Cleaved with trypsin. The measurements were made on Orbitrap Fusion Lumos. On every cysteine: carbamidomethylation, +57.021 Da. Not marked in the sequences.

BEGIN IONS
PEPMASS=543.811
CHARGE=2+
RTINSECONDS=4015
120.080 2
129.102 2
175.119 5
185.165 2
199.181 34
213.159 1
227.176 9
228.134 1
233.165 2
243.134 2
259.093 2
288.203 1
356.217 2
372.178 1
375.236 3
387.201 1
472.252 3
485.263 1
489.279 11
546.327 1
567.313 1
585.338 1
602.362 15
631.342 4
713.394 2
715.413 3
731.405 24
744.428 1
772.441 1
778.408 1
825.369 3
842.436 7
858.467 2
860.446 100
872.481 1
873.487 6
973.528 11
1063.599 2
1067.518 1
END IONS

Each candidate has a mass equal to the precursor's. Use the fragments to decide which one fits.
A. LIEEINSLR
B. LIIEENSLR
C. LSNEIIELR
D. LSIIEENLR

Answer A: LIEEINSLR. b and y ions that find a matching peak: 11 for A, 7 for B, 4 for C and 3 for D.

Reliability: near certain
Ions assigned: 175.119 [y1], 288.203 [y2], 375.236 [y3], 489.279 [y4], 602.362 [y5], 731.405 [y6], 860.446 [y7], 973.528 [y8], 227.176 [b2], 356.217 [b3], 485.263 [b4], 472.252 [y4-NH3], 585.338 [y5-NH3], 713.394 [y6-H2O], 842.436 [y7-H2O], 199.181 [a2], 228.134 [internal-IN], 243.134 [internal-IE], 259.093 [internal-EE], 372.178 [internal-IEE]